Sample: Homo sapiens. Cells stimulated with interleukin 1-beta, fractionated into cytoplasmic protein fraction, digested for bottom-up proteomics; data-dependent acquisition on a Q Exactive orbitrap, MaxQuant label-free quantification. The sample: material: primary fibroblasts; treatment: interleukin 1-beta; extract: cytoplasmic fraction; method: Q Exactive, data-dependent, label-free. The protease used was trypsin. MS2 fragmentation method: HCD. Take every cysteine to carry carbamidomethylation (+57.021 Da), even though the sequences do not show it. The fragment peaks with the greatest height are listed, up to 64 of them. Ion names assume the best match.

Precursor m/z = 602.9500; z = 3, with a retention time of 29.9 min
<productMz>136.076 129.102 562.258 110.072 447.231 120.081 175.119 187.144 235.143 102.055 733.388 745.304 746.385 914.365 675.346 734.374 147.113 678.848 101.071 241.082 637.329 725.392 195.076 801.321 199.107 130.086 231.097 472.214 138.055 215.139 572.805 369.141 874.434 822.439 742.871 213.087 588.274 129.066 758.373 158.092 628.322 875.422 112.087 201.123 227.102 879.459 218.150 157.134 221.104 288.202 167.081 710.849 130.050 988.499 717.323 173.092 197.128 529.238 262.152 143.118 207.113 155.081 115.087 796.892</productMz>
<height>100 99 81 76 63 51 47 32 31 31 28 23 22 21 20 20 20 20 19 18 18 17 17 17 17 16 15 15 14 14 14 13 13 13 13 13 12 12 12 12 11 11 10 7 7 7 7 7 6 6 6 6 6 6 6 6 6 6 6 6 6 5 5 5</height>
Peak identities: 562.258 -> y5; 447.231 -> y4; 175.119 -> y1; 102.055 -> a1; 746.385 -> y7; 675.346 -> y6; 678.848 -> y12-CH4SO^2; 101.071 -> Q immonium; 241.082 -> b2-H2O; 637.329 -> y11^2; 801.321 -> b6-H2O; 231.097 -> a2; 572.805 -> y10^2; 369.141 -> b3-H2O; 158.092 -> y1-NH3; 628.322 -> y11-H2O^2; 875.422 -> y8; 112.087 -> R-NH3 immonium; 710.849 -> y12^2; 988.499 -> y9; 262.152 -> y2
Peptide matches:
  EEQM[Oxidation]ERLEALDANSR (0.99)
Calculated mass: 1805.8214 Da
Bonds covered: 11 of 14
Organism: Homo sapiens
Observed mass: 1805.828 Da